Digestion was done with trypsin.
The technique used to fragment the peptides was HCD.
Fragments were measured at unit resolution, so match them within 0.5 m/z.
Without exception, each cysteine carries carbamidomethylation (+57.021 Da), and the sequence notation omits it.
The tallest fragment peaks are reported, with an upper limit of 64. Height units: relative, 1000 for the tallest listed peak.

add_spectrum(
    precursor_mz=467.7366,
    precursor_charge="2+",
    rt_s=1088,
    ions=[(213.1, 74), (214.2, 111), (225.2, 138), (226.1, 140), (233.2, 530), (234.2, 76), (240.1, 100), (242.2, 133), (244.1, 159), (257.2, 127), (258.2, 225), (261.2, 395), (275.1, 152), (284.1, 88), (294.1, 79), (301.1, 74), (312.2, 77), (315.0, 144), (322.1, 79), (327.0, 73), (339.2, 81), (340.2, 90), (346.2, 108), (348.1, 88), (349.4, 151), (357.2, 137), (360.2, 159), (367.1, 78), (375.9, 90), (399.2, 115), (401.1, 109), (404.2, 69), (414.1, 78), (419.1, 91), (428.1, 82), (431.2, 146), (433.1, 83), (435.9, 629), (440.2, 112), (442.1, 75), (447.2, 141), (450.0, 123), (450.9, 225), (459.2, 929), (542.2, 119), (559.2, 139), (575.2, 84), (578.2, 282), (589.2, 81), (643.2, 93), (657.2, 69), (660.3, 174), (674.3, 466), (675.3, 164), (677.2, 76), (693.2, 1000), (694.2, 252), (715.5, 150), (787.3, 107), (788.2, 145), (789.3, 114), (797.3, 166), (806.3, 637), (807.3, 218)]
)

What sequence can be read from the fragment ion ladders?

Precursor: m/z 467.7366; charge: 2+; neutral mass: 933.459 Da.

y series read C-terminus first; origin at water plus a proton (19.018):
y 360.2: +341.2 = a gap (residues unknown)
y 431.2: +71.0 = A
y 559.2: +128.0 = K/Q
y 674.3: +115.1 = D
y 787.3: +113.0 = L/I
Subtract the last y ion from the whole peptide (MH+): 147.2 = possibly F, or M(+15.99)

b ladder, read from the N-terminal end, beginning with a proton (1.007):
b 575.2: +574.2 = a gap (residues unknown)
b 788.2: +213.0 = maybe G + R, or N + V; order not shown
What remains between the final b ion and the whole peptide (MH+, less water)? 128.3 = K/Q

These steps get as far as [gap 147.2]LD(K/Q)A[gap 213.0](K/Q), leaving the gaps open. L is written for L/I.

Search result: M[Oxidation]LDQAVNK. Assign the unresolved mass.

147.2 = M[Oxidation] (calculated 147.035)
213.0 = VN (calculated 213.111)
Whole peptide: calculated 933.459 Da, measured 933.459.

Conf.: 99%
Ion assignments: [(233.2, "a(2)"), (244.1, "y(2)-NH3"), (261.2, "y(2) or b(2)"), (348.1, "a(3)"), (360.2, "y(3)"), (414.1, "y(4)-NH3"), (431.2, "y(4)"), (542.2, "y(5)-NH3"), (559.2, "y(5)"), (575.2, "b(5)"), (674.3, "y(6)"), (675.3, "y(6) 13C"), (787.3, "y(7)"), (788.2, "b(7)")]